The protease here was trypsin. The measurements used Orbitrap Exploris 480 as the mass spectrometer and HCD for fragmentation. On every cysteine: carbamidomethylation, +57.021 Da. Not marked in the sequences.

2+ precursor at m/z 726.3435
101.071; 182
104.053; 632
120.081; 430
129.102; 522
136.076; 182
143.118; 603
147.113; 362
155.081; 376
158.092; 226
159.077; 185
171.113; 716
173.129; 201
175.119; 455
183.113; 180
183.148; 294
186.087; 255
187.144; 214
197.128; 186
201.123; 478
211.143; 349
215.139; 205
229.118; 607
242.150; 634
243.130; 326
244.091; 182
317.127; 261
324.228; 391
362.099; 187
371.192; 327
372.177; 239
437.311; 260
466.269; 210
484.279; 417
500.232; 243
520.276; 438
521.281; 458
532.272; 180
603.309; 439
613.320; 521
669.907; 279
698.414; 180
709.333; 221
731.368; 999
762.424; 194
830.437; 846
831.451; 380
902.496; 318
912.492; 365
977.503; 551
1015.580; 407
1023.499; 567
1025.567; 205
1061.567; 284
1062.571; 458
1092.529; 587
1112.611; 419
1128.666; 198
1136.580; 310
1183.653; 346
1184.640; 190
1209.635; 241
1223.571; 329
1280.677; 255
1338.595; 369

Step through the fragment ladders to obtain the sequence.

Since the precursor at m/z 726.3435 has charge 2+, its neutral mass is 1450.672 Da.

y series, read from the C-terminus, beginning at water plus a proton (19.018):
y1 175.119: +156.101 = R
y(n) 532.272: +357.153 = a stretch that the mass alone does not identify
y(n) 603.309: +71.037 = A
y(n) 731.368: +128.059 = Q
y(n) 830.437: +99.069 = V
y(n) 977.503: +147.066 = F
y(n) 1092.529: +115.026 = D
y(n) 1223.571: +131.042 = M
y(n) 1338.595: +115.024 = D
From the final y ion to the whole peptide (MH+): 113.08 = L/I

These singly charged ions give only part of the sequence: LDMDFVQA<gap 357.153>R. I and L are not distinguished.

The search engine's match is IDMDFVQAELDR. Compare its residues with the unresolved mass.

357.153 = ELD (calculated 357.154)
Whole peptide: calculated 1450.676 Da, measured 1450.672.

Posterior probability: 99%
What each peak is: y1 at 175.119, y4 at 532.272, y5 at 603.309, y6 at 731.368, y7 at 830.437, y8 at 977.503, y9 at 1092.529, y10 at 1223.571, y11 at 1338.595, b2 at 229.118, y1-NH3 at 158.092, a2 at 201.123, int DMD at 362.099, imm. Q at 101.071, imm. M at 104.053, imm. F at 120.081